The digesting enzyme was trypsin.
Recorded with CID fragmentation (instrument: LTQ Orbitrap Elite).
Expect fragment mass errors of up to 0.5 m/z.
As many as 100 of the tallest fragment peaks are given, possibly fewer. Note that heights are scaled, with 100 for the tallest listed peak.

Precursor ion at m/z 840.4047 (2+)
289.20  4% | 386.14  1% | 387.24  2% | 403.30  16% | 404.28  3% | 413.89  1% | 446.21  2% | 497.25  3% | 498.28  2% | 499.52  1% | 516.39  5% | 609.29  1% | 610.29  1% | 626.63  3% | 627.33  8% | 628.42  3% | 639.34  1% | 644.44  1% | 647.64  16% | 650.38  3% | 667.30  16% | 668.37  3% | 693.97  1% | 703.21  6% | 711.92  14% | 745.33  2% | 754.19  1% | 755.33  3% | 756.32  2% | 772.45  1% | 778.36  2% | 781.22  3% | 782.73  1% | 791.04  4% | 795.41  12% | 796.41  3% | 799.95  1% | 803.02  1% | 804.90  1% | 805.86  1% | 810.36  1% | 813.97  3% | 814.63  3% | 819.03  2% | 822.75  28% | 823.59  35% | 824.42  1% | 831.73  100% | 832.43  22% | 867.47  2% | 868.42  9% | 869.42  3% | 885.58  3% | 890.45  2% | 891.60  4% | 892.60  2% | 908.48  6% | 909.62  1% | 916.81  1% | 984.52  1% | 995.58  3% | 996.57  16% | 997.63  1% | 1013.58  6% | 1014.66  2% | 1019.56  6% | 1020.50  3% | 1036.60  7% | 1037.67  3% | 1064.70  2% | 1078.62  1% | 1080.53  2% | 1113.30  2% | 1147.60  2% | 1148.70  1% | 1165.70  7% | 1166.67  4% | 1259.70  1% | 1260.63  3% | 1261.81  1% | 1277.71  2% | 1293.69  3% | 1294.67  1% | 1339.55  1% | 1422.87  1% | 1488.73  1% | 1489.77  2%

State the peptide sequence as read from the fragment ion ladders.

Neutral precursor mass: 1678.795 Da, from m/z 840.4047 at charge 2+.

Take water plus a proton (19.018) as the start and read the y series from the C-terminus:
y2 289.20: +270.18 = a mass that would fit N + R
y3 403.30: +114.10 = N
y4 516.39: +113.09 = L/I
y? 667.30: +150.91 = a gap, left open
y? 795.41: +128.11 = K/Q
y? 908.48: +113.07 = L/I
y? 1036.60: +128.12 = K/Q
y? 1165.70: +129.10 = E
y? 1293.69: +127.99 = K/Q
From the final y ion to the whole peptide (MH+): 386.11 = a gap, left open

Here is the b series, read from the N-terminus and starting from a proton (1.007):
b? 885.58: +884.57 = a gap, left open
b? 1013.58: +128.00 = K/Q
b? 1277.71: +264.13 = a mass that would fit T + Y
Interval from the last b ion to the full peptide (MH+ less H2O): 384.08 = a gap, left open

Sequence with mass gaps: <gap 386.11>(K/Q)E(K/Q)L(K/Q)<gap 150.91>LN<gap 270.18>. I and L are not distinguished.

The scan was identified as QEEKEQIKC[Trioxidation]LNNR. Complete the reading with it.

The gap of 386.11 is QEE, calculated 386.144.
The gap of 150.91 is C[Trioxidation], calculated 150.994.
The gap of 270.18 is NR, calculated 270.144.
Peptide mass: 1678.794 Da (calculated).

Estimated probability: 0.90
Peaks accounted for: 289.20 [y2] | 403.30 [y3] | 404.28 [y3 isotope] | 497.25 [b4-H2O] | 516.39 [y4] | 627.33 [b5-NH3] | 628.42 [b5-NH3 isotope] | 647.64 [y10++] | 650.38 [y5-NH3] | 667.30 [y5] | 668.37 [y5 isotope] | 711.92 [y11++] | 755.33 [b6-NH3] | 756.32 [b6-NH3 isotope] | 795.41 [y6] | 796.41 [y6 isotope] | 831.73 [prec-H2O++] | 867.47 [b7-H2O] | 868.42 [b7-NH3] | 869.42 [b7-NH3 isotope] | 885.58 [b7] | 908.48 [y7] | 909.62 [y7 isotope] | 995.58 [b8-H2O] | 996.57 [b8-NH3] | 997.63 [b8-NH3 isotope] | 1013.58 [b8] | 1014.66 [b8 isotope] | 1019.56 [y8-NH3] | 1020.50 [y8-NH3 isotope] | 1036.60 [y8] | 1037.67 [y8 isotope] | 1165.70 [y9] | 1166.67 [y9 isotope] | 1260.63 [b10-NH3] | 1261.81 [b10-NH3 isotope] | 1277.71 [b10] | 1293.69 [y10] | 1294.67 [y10 isotope]